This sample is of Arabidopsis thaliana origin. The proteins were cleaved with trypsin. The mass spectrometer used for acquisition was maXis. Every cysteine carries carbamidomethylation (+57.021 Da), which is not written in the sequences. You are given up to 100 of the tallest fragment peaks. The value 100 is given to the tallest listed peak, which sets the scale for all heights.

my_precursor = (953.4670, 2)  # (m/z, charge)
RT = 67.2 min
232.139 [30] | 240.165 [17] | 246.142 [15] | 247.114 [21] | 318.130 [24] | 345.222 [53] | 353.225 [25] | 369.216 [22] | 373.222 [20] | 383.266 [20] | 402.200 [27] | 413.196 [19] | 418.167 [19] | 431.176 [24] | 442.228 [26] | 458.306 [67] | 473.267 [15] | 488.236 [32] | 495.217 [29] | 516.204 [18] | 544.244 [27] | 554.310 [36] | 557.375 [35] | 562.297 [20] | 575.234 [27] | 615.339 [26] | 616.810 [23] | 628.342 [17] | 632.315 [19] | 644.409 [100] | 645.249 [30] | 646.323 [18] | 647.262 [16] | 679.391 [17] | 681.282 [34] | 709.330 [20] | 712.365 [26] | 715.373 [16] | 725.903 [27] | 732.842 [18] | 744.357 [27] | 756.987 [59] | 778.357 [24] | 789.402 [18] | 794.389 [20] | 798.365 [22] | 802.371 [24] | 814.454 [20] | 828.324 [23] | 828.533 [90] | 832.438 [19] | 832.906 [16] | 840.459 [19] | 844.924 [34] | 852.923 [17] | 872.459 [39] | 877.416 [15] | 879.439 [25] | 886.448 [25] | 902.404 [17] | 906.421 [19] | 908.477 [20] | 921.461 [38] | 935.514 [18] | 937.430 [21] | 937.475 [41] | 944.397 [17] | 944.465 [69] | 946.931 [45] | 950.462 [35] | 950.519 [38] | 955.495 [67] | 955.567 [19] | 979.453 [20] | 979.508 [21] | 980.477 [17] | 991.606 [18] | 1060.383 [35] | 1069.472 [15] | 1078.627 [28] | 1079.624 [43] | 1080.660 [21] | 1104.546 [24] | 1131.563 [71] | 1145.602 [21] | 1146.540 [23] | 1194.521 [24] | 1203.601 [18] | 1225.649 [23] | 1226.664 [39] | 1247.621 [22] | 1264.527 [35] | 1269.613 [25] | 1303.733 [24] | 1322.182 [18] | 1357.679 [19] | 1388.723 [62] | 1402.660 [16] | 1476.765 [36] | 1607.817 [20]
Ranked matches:
#1 EATESYM[Oxidation]SYALSVLLGR, 0.99
Calculated monoisotopic mass: 1904.9190 Da
Share of listed intensity explained: 29%
Bond coverage: 11 of 16
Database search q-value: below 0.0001
Order taken from the database: E1-E4, A10-L11, G16-R17
Peak labels:
y2 232.139
int(TES) 318.130
y3 345.222
int(VLLG) 383.266
b4 431.176
y4 458.306
y5 557.375
y6 644.409
b6 681.282
y14-NH3^2 794.389
b7 828.324
y8 828.533
y15-NH3^2 844.924
prec-CH4SO^2 921.461
prec-H2O^2 944.465
y9 991.606
b9-H2O 1060.383
y10 1078.627
y11 1225.649
y12 1388.723